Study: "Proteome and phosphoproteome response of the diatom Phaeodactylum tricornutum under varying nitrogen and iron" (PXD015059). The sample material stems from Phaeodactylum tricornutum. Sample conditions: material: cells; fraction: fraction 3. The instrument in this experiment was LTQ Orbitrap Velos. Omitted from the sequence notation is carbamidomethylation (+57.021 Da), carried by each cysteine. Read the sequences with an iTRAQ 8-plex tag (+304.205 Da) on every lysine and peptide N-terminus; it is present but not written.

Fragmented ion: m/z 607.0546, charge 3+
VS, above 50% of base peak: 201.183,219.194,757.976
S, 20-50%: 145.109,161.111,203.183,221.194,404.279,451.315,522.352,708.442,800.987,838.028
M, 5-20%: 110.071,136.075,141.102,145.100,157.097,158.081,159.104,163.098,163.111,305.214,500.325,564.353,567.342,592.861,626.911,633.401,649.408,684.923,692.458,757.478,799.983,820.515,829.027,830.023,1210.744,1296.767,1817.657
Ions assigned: 451.32 (y1) | 404.28 (b1) | 708.44 (y7(2+)) | 522.35 (y2) | 692.46 (y4) | 564.35 (b4(2+)) | 305.21 (intact tag) | 592.86 (b5(2+)) | 626.91 (y6(2+)) | 136.08 (Y immonium) | 567.34 (b2) | 649.41 (b6(2+)) | 684.92 (b7(2+)) | 500.33 (b3(2+)) | 820.52 (y5)
Best hit: VYKQGLAK [0.99]
Modified residues: only the fixed ones
Formula: C63[13C]21H143N20[15N]3O20
Calculated monoisotopic mass: 1818.1495 Da
Precursor error: -4.2 ppm
Share of listed intensity explained: 31%
Cleavages seen: 7 of 7
Order not fixed by the main ion series: none